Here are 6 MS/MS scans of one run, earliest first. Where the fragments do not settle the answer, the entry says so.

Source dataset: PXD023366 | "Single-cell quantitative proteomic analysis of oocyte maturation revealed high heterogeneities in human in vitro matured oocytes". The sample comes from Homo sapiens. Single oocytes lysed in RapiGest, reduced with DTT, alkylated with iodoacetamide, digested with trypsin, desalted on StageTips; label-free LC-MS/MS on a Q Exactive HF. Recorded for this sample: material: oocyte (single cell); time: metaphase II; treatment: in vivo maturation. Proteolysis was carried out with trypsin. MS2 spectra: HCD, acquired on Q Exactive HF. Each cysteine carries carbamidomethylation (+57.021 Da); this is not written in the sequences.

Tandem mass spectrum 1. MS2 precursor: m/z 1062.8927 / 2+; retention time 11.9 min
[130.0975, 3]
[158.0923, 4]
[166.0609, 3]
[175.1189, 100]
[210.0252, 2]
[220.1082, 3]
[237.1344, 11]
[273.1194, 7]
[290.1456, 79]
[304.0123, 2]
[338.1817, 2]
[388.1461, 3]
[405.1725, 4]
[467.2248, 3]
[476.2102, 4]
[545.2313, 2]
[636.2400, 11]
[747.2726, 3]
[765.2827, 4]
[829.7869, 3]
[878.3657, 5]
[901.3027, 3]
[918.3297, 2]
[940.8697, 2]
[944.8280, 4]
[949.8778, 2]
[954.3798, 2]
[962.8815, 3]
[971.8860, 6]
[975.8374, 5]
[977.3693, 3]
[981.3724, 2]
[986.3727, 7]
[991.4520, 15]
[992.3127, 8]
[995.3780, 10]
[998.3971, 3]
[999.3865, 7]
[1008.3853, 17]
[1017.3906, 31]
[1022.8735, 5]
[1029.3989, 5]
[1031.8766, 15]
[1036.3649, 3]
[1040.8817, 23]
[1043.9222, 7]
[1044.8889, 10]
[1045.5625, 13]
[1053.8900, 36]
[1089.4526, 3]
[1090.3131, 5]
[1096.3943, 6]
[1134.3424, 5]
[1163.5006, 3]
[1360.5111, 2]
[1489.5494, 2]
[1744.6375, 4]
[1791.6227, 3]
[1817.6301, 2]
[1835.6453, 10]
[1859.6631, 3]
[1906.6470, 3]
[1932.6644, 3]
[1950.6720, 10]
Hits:
#1 VHTECCHGDLLECADDR + a calcium ion in place of two protons (+37.947 Da) (site open), high
Organism: Homo sapiens
Ion assignments: 158.0923 (y1-NH3); 175.1189 (y1); 237.1344 (b2); 273.1194 (y2-NH3); 290.1456 (y2); 338.1817 (b3); 388.1461 (y3-NH3); 405.1725 (y3); 467.2248 (b4); 476.2102 (y4); 636.2400 (y5); 747.2726 (y6-H2O); 765.2827 (y6); 829.7869 (y13++); 878.3657 (y7); 918.3297 (b15++); 944.8280 (y15++); 975.8374 (b16++); 981.3724 (b8); 991.4520 (y8); 1053.8900 (precursor-H2O++); 1134.3424 (b9); 1360.5111 (b11); 1489.5494 (b12); 1817.6301 (b15-H2O); 1835.6453 (b15); 1932.6644 (b16-H2O); 1950.6720 (b16)

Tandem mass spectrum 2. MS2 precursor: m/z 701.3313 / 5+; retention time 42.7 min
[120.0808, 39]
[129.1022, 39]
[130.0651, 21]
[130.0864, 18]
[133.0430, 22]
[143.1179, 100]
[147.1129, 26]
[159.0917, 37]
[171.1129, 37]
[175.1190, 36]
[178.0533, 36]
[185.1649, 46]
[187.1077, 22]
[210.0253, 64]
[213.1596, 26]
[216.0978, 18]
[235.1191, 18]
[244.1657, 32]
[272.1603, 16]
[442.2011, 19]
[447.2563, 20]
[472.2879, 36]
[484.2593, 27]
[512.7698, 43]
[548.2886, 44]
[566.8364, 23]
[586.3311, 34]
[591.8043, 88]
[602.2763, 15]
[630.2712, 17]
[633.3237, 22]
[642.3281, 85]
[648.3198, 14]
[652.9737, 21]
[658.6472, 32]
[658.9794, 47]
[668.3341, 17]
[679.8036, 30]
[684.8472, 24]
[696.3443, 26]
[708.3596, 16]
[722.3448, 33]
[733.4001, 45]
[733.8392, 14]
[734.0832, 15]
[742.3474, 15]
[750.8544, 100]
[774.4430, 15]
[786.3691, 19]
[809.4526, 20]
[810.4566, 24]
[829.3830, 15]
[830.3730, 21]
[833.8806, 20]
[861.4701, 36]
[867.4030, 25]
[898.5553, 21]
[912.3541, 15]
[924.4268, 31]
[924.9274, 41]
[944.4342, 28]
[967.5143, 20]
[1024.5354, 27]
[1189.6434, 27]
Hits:
#1 GLTEGLHGFHVHEFGDN[Ammonia-loss]TAGCTSAGPHFNPLSR, very low
Ion assignments: 120.0808 (Imm-F); 133.0430 (Imm-C(cam)); 143.1179 (a2); 171.1129 (b2); 175.1190 (y1); 216.0978 (int(SAG)); 235.1191 (int(PH)); 244.1657 (a3); 272.1603 (b3); 472.2879 (y4); 484.2593 (y8++); 512.7698 (y9++); 548.2886 (y10++); 586.3311 (y5); 591.8043 (y11++); 633.3237 (y12-H2O++); 642.3281 (y12++); 722.3448 (y13++); 733.4001 (y6); 742.3474 (y14-NH3++); 750.8544 (y14++); 786.3691 (y15++); 867.4030 (b16++); 967.5143 (y8); 1024.5354 (y9)

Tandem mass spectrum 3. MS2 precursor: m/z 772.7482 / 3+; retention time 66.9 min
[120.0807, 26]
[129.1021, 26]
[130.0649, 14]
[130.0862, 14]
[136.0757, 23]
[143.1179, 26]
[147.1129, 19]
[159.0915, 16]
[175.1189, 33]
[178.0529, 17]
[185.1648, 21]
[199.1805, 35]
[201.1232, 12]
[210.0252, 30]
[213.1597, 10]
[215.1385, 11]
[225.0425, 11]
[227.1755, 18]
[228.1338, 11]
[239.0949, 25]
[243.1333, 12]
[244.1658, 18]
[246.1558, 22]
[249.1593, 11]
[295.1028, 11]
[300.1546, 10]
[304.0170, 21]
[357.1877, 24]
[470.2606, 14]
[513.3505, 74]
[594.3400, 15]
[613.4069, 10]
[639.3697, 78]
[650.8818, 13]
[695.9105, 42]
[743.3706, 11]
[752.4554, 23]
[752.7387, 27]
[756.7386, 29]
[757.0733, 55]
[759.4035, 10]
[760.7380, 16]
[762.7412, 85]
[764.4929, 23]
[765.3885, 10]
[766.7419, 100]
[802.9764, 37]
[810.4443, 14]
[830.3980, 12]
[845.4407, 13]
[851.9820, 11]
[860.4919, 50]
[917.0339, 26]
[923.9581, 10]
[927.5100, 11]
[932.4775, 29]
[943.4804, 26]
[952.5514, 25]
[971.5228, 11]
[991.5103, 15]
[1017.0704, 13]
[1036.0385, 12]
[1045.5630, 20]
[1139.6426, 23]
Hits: unknown

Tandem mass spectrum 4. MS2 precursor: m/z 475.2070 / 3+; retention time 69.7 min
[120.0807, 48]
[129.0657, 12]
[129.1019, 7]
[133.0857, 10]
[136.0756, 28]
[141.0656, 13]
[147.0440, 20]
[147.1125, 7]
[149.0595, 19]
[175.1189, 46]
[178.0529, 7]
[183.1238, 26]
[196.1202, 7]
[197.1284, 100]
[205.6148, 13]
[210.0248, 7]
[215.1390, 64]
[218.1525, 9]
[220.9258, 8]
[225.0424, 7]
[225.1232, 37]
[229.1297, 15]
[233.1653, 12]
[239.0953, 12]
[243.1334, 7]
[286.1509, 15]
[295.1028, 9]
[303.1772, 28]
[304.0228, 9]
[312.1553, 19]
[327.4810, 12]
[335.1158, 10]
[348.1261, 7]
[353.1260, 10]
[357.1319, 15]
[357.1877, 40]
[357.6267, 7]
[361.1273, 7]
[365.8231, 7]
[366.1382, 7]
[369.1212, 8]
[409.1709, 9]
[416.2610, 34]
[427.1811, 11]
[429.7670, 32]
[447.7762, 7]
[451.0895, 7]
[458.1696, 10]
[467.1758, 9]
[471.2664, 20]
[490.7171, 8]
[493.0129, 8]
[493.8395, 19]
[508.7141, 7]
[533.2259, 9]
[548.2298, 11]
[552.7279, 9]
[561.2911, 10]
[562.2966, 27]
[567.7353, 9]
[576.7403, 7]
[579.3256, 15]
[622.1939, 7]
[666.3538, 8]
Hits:
#1 ELSDFISYLQR with an iron(III) ion in place of three protons (+52.911 Da) (unlocalised), high
Organism: Homo sapiens
Ion assignments: 120.0807 (Imm-F); 136.0756 (Imm-Y); 175.1189 (y1); 215.1390 (a2); 225.1232 (b2-H2O); 243.1334 (b2); 286.1509 (y2-NH3); 303.1772 (y2); 312.1553 (b3-H2O); 416.2610 (y3); 562.2966 (y4-NH3); 579.3256 (y4); 666.3538 (y5)

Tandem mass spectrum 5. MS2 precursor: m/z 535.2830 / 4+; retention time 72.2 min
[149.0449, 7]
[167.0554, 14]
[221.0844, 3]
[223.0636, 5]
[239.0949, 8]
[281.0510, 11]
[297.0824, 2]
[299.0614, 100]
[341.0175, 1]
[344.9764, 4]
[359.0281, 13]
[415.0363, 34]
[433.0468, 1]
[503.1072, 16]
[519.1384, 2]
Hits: no peptide assigned

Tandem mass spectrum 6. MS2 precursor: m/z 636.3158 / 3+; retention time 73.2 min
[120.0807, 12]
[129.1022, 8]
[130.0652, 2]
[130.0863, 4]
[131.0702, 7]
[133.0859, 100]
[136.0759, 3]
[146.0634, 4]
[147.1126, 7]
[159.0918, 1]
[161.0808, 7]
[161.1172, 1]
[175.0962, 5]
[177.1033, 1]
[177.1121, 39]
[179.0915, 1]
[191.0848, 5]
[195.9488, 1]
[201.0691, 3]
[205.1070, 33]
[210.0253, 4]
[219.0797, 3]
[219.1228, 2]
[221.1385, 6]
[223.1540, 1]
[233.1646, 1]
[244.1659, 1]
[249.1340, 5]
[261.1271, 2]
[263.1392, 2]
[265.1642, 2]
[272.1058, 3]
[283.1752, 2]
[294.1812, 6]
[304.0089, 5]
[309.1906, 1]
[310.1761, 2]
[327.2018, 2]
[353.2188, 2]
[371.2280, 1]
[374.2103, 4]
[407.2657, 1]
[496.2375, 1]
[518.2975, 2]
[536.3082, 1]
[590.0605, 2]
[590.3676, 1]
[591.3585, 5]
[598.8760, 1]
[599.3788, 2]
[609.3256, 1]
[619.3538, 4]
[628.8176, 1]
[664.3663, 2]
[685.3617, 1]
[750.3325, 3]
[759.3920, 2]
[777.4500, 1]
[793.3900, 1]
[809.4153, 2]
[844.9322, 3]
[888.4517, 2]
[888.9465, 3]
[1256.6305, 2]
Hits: unknown